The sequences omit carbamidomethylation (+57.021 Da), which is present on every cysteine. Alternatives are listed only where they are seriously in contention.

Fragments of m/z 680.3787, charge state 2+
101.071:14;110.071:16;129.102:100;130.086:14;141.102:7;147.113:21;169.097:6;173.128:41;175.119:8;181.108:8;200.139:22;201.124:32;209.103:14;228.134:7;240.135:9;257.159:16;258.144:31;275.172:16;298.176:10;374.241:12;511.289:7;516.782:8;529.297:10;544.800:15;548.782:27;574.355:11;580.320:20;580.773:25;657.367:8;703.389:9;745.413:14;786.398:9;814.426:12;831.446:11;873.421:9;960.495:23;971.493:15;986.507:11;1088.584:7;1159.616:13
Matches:
  SLAKEQESLVQK (99%)
Monoisotopic mass: 1358.7405 Da
Mass error: +1.7 ppm
Share of listed intensity explained: 75%
From protein: ATP-dependent RNA helicase DDX51 (DDX51, Q8N8A6)
Location: 320-331
Protein's organism: Homo sapiens
Interpreted peaks: y1 = 147.113 | y2 = 275.172 | y3 = 374.241 | y5 = 574.355 | y6 = 703.389 | y7 = 831.446 | y8 = 960.495 | y9 = 1088.584 | y9 2+ = 544.800 | y10 = 1159.616 | y10 2+ = 580.320 | b2 = 201.124 | b5 = 529.297 | b6 = 657.367 | b7 = 786.398 | b8 = 873.421 | b9 = 986.507 | y1-H2O = 129.102 | y1-NH3 = 130.086 | y2-H2O = 257.159 | y2-NH3 = 258.144 | y7-NH3 = 814.426 | b5-H2O = 511.289 | a2 = 173.128 | internal-AK = 200.139 | internal-VQ = 228.134 | Q immonium = 101.071

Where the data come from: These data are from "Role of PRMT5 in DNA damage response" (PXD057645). The analysed material came from Homo sapiens. Peptides were generated by digestion with trypsin. Mass spectrometer Orbitrap Exploris 240, fragmentation HCD.